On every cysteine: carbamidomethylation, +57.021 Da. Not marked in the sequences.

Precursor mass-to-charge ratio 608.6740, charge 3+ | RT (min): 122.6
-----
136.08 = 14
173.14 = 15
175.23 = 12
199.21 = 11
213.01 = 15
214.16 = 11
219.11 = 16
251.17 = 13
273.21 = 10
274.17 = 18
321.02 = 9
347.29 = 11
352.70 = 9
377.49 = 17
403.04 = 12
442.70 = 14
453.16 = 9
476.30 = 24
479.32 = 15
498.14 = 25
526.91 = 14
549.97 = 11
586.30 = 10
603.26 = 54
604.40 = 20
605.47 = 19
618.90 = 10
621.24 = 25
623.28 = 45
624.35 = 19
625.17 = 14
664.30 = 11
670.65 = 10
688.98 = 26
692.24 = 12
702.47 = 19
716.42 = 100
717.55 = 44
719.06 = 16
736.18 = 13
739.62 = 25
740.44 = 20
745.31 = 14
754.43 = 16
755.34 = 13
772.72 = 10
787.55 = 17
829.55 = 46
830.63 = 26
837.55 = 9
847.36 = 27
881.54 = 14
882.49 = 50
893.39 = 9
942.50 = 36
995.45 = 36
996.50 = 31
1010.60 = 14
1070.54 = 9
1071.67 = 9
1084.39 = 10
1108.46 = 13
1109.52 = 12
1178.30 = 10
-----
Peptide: HLATSLMQLLLEAEVR
ID confidence: 99%
PTMs: none
Molecular formula: C80H138N22O24S
Calculated mass: 1822.9975 Da
Mass error: +1.5 ppm
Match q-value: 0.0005
Protein: Exocyst complex component 6B (EXOC6B, Q9Y2D4)
Organism: Homo sapiens
Observed mass: 1823.000 Da
Stretches of unproven order: H1-L2, A3-L6, E12-A13
Identified fragments: {"175.23": "y1 +R", "274.17": "y2 +V", "403.04": "y3 +E", "603.26": "y5 +EA", "716.42": "y6 +L", "829.55": "y7 +L", "942.50": "y8 +L", "1070.54": "y9 +Q", "787.55": "y14^2+", "251.17": "b2 +HL", "623.28": "b6", "754.43": "b7 +M", "882.49": "b8 +Q", "995.45": "b9 +L", "498.14": "b9^2+", "1108.46": "b10 +L", "586.30": "y5-NH3", "702.47": "b13-H2O^2+", "604.40": "y5 M+1", "624.35": "b6 M+1", "717.55": "y6 M+1", "830.63": "y7 M+1"}

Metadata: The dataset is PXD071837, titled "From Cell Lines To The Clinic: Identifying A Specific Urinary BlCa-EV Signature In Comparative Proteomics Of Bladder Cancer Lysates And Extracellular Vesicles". Taxon: Homo sapiens. Enzyme: trypsin. MS/MS on Orbitrap Eclipse, fragmentation by HCD. Fragment masses are of low resolution, good to about 0.5 m/z.